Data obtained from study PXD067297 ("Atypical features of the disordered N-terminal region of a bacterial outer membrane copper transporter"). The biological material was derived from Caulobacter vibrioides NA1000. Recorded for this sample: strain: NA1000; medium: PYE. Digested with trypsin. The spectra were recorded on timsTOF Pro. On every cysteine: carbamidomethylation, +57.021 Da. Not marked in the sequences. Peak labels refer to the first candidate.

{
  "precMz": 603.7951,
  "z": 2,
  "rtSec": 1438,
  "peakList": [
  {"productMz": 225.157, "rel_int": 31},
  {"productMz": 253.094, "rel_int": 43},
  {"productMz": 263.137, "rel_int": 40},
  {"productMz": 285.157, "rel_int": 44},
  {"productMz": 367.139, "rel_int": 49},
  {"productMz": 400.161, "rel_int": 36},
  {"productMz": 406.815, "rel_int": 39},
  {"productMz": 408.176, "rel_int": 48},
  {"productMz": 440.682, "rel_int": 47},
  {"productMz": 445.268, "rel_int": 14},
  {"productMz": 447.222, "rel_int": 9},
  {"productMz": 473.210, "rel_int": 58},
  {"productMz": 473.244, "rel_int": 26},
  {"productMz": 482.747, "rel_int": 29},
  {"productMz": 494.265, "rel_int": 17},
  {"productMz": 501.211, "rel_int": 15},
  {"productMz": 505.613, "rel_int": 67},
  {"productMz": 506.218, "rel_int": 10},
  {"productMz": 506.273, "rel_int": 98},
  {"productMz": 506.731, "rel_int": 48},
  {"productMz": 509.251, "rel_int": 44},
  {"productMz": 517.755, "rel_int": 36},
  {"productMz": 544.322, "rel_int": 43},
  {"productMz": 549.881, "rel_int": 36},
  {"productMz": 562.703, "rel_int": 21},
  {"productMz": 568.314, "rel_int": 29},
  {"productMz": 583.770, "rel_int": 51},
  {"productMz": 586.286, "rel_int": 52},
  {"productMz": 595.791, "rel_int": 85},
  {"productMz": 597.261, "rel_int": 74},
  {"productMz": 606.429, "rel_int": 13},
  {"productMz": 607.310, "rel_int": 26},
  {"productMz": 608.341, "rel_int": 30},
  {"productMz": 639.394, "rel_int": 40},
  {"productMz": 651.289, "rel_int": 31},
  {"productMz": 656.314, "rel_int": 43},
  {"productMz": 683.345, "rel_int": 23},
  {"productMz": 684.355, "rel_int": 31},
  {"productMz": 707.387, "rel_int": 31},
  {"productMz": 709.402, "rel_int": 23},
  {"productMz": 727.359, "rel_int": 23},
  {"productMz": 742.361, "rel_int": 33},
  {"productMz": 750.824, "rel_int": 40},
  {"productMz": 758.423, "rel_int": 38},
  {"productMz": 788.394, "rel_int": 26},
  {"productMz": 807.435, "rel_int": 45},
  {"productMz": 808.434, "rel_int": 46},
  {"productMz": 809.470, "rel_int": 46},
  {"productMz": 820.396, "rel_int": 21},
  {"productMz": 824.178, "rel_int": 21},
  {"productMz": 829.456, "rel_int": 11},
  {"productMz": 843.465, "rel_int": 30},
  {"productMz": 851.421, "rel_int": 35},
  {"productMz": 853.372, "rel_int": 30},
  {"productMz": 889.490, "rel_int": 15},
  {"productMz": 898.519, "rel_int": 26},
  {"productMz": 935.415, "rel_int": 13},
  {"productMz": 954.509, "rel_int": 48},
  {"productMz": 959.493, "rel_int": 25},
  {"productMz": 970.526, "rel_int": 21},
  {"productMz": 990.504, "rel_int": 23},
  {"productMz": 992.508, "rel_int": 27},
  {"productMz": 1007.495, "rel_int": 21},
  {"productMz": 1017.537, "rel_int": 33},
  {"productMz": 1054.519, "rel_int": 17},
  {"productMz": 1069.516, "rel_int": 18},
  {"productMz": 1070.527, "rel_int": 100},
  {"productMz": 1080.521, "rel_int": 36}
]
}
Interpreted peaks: 506.273 [y4], 607.310 [y5 +T], 807.435 [y7 +TV], 954.509 [y8 +F], 1069.516 [y9 +D], 253.094 [b2 +HD], 400.161 [b3 +F], 501.211 [b4 +T], 935.415 [b8], 808.434 [y7 iso1]
Proposed sequence: HDFTVTYAPR
Conf.: 90%
Mass error: -6.0 ppm
Matched intensity: 16%
Bonds covered: 7 of 9
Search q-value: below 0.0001
From protein: TonB-dependent outer membrane receptor ChvT (chvT, A0A0H3CCA6)
Protein's organism: Caulobacter vibrioides